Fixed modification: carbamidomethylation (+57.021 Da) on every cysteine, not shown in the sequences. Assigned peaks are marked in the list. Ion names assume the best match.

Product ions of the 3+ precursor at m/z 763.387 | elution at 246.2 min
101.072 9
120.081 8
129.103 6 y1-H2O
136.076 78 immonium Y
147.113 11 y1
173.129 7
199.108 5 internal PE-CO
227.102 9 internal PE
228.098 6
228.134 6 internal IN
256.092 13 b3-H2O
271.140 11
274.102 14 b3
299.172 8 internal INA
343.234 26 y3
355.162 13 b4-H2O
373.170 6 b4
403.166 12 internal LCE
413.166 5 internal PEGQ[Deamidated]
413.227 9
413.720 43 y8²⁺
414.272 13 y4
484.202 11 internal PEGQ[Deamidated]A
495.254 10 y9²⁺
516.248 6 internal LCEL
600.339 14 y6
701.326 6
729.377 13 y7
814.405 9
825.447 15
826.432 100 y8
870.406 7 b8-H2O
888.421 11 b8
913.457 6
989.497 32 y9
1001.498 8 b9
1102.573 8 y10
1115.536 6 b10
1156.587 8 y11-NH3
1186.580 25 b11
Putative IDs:
  DGTVLCELINALYPEGQ[Deamidated]APVK (confidence 99%)
Monoisotopic mass: 2287.1406 Da; Bond coverage: 13 of 20; Taxon: Homo sapiens; Order not fixed by the main ion series: D1-T3, L5-L8, G16-Q17, P19-V20

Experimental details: This sample is of Homo sapiens origin. The sample: material: cells; extract: HLA class I bound peptides (immunoprecipitation); fraction: SCX fraction 1. The experiment used HCD for fragmentation.